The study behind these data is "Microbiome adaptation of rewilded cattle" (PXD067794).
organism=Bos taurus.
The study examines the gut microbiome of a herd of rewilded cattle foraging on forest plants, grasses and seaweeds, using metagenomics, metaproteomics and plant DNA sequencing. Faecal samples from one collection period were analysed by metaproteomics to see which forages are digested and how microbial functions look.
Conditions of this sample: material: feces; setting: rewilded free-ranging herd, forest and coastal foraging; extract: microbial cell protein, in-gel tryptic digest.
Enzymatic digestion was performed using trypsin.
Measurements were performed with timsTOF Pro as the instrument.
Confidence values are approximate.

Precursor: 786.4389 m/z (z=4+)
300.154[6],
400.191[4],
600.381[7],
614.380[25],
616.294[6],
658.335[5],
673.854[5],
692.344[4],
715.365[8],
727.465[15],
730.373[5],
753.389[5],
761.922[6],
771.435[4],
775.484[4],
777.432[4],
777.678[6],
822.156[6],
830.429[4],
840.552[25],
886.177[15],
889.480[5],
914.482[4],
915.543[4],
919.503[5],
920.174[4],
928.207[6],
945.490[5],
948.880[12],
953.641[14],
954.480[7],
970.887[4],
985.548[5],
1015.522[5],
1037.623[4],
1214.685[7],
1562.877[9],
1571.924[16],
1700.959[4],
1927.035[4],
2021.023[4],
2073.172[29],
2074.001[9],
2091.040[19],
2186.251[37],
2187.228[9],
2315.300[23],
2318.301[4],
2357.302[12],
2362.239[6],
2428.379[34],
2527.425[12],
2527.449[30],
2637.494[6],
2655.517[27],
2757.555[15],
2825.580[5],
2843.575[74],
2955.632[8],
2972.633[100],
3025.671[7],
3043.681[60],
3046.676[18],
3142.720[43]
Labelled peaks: 300.15 is b3, 600.38 is y10^2+, 614.38 is y5, 616.29 is b6, 715.37 is b7, 727.47 is y6, 840.55 is y7, 953.64 is y8, 1214.69 is y21^2+, 1700.96 is y15, 2073.17 is y18, 2074.00 is b19-NH3, 2091.04 is b19, 2186.25 is y19, 2315.30 is y20, 2428.38 is y21, 2527.45 is y22, 2637.49 is y23-H2O, 2655.52 is y23, 2825.58 is y25-H2O, 2843.58 is y25, 2955.63 is y26-NH3, 2972.63 is y26, 3025.67 is y27-H2O, 3043.68 is y27, 3142.72 is prec
Putative IDs:
* VAESTQVLELPFKGDDITM[+15.9949]VLILPKLEK	high
Modified residues: oxidation on M19
Molecular formula: C143H240N32O44S
Calculated monoisotopic mass: 3141.7247 Da
Mass error: +0.6 ppm
Share of listed intensity explained: 71%
Bonds covered: 16 of 27
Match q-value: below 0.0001
Taxon: Bos taurus
Neutral mass: 3141.726 Da